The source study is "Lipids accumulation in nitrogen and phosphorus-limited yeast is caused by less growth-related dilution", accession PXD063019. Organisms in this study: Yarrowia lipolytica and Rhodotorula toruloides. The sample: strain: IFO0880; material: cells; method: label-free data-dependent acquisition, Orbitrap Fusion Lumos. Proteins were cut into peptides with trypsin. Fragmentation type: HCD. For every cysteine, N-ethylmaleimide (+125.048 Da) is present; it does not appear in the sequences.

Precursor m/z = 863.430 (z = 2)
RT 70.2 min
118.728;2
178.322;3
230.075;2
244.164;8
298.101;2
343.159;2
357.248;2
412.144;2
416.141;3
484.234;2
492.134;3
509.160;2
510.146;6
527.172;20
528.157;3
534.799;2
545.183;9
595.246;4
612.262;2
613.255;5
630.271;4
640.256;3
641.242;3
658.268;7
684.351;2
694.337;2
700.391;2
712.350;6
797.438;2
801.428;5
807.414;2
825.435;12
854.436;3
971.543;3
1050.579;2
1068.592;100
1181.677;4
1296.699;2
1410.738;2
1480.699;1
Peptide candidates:
  Q[+0.9840]GENDIPGLTDEVLPK (0.80)
  QGEN[+0.9840]DIPGLTDEVLPK (0.15)
Neutral mass: 1724.845 Da
Fragment annotation, taking the likeliest candidate:
int(ND)	230.075
y(2)+	244.164
b(3)-H2O+	298.101
int(NDI)	343.159
y(3)+	357.248
b(4)-H2O+	412.144
int(GEND)	416.141
b(5)-H2O+	527.172
b(5)-NH3+	528.157
y(10)++	534.799
b(5)+	545.183
a(6)+	630.271
b(6)-H2O+	640.256
b(6)-NH3+	641.242
b(6)+	658.268
y(6)+	700.391
y(7)+	801.428
precursor-H2O++	854.436
y(9)+	971.543
y(10)-H2O+	1050.579
y(10)+	1068.592
y(11)+	1181.677
y(12)+	1296.699
y(13)+	1410.738